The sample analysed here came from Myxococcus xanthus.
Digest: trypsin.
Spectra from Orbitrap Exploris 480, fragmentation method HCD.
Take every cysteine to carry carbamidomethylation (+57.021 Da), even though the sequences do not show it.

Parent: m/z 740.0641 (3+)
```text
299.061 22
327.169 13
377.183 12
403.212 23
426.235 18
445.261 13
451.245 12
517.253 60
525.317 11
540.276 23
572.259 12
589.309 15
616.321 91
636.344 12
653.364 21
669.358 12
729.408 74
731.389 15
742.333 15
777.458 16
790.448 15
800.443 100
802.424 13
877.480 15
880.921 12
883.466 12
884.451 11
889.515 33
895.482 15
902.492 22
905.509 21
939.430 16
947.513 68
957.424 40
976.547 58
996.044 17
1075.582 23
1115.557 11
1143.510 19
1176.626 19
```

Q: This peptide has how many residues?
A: 19 residues long.

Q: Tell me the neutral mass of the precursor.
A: Applying (m/z − 1.00728) × 3 yields 2217.170 Da.

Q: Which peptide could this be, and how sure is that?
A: ELPTQVNLFTQFAIVNPMR
Estimated confidence: confident

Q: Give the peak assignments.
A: 403.212: y3 | 517.253: y4 | 616.321: y5 | 729.408: y6 | 800.443: y7 | 947.513: y8 | 1075.582: y9 | 1176.626: y10 | 895.482: b8 | 877.480: b8-18 | 377.183: int FTQ | 426.235: int PTQV | 540.276: int PTQVN | 653.364: int PTQVNL
Probable co-eluting peptide: SMAAHLMSQWVADQGFLVVK [z=3] - 742.333: b7 | 905.509: y8 | 957.424: b9 | 976.547: y9 | 1143.510: b10